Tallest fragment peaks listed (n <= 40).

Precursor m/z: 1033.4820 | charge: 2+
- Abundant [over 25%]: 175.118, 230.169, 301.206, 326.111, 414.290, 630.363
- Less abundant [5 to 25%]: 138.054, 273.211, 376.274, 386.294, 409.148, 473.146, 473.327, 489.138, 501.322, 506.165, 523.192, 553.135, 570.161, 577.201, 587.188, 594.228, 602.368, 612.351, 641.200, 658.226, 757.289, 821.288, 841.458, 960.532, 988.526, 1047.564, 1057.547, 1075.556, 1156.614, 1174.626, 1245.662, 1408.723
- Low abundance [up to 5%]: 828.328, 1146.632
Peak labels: y1 +R 175.118 | y2 +C(triox) 326.111 | y3 +M(ox) 473.146 | y4 +N 587.188 | y5 +A 658.226 | y6 +Y 821.288 | b1 +(tmt)-A 301.206 | b2 +I 414.290 | b3 +S 501.322 | b4 +E 630.363 | b6 +PN 841.458 | b7 +F 988.526 | b8 +S 1075.556 | b9 +V 1174.626 | b10 +A 1245.662 | b11 +Y 1408.723 | y3-CH4SO 409.148 | y4-CH4SO 523.192 | y4-NH3 570.161 | y5-CH4SO 594.228 | y5-NH3 641.200 | y6-CH4SO 757.289 | y7-CH4SO 828.328 | b4-H2O 612.351 | b8-H2O 1057.547 | b9-H2O 1156.614 | a1 273.211 | a2 386.294 | a3 473.327 | a4 602.368 | a7 960.532 | a8 1047.564 | a9 1146.632 | cleaved tag 230.169
Candidates, best first:
#1 (tmt)-AISEPNFSVAYANM(ox)C(triox)R (0.90)
Mods: a TMT 6/10/11-plex tag on the N-terminus, oxidation on M14 and trioxidation on C15
Formula: C84[13C]4H137N22[15N]O30S2
Mass error: +2.3 ppm
Explained intensity: 92%
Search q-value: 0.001
Taxon: Homo sapiens
Precursor neutral mass: 2064.949 Da

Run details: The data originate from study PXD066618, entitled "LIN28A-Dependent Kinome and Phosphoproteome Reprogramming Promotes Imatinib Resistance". The sample derives from Homo sapiens. The peptides result from digestion with trypsin. MS instrument: Q Exactive Plus | fragmentation: HCD.